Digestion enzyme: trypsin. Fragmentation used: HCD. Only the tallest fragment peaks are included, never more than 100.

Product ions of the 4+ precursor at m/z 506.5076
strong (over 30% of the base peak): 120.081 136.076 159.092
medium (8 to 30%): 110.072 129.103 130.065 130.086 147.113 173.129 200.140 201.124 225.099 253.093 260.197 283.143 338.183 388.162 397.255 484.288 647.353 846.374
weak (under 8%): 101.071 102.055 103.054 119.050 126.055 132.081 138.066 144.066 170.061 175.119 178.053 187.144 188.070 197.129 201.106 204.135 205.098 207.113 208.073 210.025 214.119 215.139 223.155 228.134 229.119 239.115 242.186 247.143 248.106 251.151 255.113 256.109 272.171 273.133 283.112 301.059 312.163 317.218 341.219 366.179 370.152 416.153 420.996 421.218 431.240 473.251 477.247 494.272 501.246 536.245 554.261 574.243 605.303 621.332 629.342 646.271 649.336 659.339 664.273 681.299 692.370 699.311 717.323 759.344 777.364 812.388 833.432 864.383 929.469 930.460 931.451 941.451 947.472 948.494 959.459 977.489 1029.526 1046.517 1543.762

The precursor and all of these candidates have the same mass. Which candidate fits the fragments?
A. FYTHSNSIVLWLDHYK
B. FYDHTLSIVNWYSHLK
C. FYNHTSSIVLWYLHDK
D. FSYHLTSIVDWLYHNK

B, i.e. FYDHTLSIVNWYSHLK. b and y ions matched in the spectrum: 2 for A, 10 for B, 2 for C and 1 for D.

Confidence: 99%
Labelled peaks: 120.081: Imm-F | 159.092: Imm-W | 136.076: Imm-Y | 484.288: y4 | 110.072: Imm-H | 225.099: int SH | 647.353: y5 | 260.197: y2 | 129.103: y1-H2O | 147.113: y1 | 338.183: int SHL | 173.129: int LS-CO | 388.162: int YSH | 130.086: y1-NH3 | 201.124: int LS | 846.374: b7-H2O | 283.143: a2 | 397.255: y3 | 253.093: int DH | 959.459: b8-H2O | 251.151: int HL | 864.383: b7 | 833.432: y6 | 947.472: y7 | 416.153: int YDH | 370.152: int YSH-H2O | 187.144: int TL-CO | 664.273: b5 | 629.342: y5-H2O | 759.344: b6-H2O | 223.155: int HL-CO | 215.139: int TL | 214.119: int VN | 777.364: b6 | 239.115: int HT | 1029.526: y8-NH3 | 929.469: y7-H2O | 242.186: y2-H2O | 501.246: int YSHL | 574.243: int WYSH | 197.129: int TL-H2O